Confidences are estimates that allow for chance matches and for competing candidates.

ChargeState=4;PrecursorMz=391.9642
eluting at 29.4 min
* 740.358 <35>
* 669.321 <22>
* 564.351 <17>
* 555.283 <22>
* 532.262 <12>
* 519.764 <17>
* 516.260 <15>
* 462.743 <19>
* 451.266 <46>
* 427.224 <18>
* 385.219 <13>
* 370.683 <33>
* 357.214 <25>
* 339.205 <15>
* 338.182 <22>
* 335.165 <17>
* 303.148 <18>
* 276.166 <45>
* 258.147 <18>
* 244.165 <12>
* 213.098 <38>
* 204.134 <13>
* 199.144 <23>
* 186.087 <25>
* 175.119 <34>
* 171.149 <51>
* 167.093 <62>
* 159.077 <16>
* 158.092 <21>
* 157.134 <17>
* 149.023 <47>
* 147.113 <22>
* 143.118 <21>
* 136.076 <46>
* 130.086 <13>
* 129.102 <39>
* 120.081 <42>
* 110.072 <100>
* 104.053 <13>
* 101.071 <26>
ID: VVTGVANALAHRYH[Carbamidomethyl] (0.90)
Elemental formula: C69H109N23O19; Calculated monoisotopic mass: 1563.8270 Da; Precursor error: +0.4 ppm; Bonds covered: 10 of 13; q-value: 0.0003; Protein match: Hemoglobin fetal subunit beta (P02081); Location: 132-145; Neutral mass: 1563.828 Da; Residues whose order the peaks leave open: T3-G4, R12-Y13
Matched peaks: 110.072 = imm. H | 136.076 = imm. Y | 158.092 = internal AN-CO | 159.077 = internal TG | 171.149 = a2 | 186.087 = internal AN | 199.144 = b2 | 213.098 = y1 | 335.165 = y4^2 | 339.205 = b4-H2O | 357.214 = b4 | 370.683 = y5^2 | 427.224 = y6^2 | 462.743 = y7^2 | 519.764 = y8^2 | 532.262 = y3 | 555.283 = y9^2 | 669.321 = y4 | 740.358 = y5

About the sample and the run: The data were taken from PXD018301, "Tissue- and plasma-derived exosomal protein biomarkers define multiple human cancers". Species in the dataset: Homo sapiens and Mus musculus. Digestion was done with trypsin. Peptide fragmentation: HCD.